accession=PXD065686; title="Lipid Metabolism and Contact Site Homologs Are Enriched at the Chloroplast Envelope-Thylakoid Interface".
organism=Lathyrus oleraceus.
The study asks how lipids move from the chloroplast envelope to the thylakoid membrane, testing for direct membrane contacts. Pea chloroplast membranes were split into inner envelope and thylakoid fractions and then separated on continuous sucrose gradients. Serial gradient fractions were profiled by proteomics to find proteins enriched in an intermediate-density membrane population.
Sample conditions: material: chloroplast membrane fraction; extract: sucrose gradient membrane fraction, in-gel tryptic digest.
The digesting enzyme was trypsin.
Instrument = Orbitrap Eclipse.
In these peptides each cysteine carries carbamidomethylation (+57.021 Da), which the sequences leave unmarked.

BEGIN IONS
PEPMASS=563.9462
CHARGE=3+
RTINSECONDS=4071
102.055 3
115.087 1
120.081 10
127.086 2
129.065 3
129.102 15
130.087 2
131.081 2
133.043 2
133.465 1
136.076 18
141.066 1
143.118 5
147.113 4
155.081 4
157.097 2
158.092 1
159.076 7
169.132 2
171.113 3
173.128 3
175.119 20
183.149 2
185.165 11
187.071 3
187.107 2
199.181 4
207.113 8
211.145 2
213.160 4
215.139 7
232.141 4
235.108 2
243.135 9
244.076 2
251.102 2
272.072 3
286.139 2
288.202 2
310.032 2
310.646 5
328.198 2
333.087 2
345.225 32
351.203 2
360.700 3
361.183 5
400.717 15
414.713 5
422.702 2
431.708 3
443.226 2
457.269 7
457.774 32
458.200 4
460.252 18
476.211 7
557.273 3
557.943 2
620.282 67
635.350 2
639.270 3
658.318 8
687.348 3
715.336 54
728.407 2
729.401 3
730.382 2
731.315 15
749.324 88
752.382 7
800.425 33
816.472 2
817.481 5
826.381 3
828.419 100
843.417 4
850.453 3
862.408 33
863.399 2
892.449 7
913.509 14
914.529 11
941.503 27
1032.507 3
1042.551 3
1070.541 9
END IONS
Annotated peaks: y1 175.119; y2 288.202; y3 345.225; y4 460.252; y5 620.282; y5++ 310.646; y6 749.324; y7 862.408; y7++ 431.708; y9 1032.507; y13++ 752.382; b2 187.071; b4 458.200; b5 557.273; b6 658.318; b7 715.336; b8 828.419; b8++ 414.713; b9 941.503; b10 1070.541; y1-NH3 158.092; y3-NH3 328.198; y4-NH3 443.226; y6-H2O 731.315; y7-H2O++ 422.702; a2 159.076; a8 800.425; a9 913.509; a10 1042.551; precursor-H2O+++ 557.943; GL-CO internal 143.118; GL internal 171.113; LE-CO internal 215.139; LE internal 243.135; DGI internal 286.139; CDG internal 333.087; immonium E 102.055; immonium C(cam) 133.043
Peptide: DADRVTGLLECDGIR
Conf.: 99%
Also possible: none in contention
Mods: only the fixed ones; Mass error: +0.9 ppm; Matched intensity: 71%; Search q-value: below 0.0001; From protein: Septum site-determining protein minD chloroplastic (KIW84_012691, A0A9D5GWZ4); Species: Pisum sativum; Neutral mass: 1688.817 Da; Order taken from the database: D1-A2, D3-R4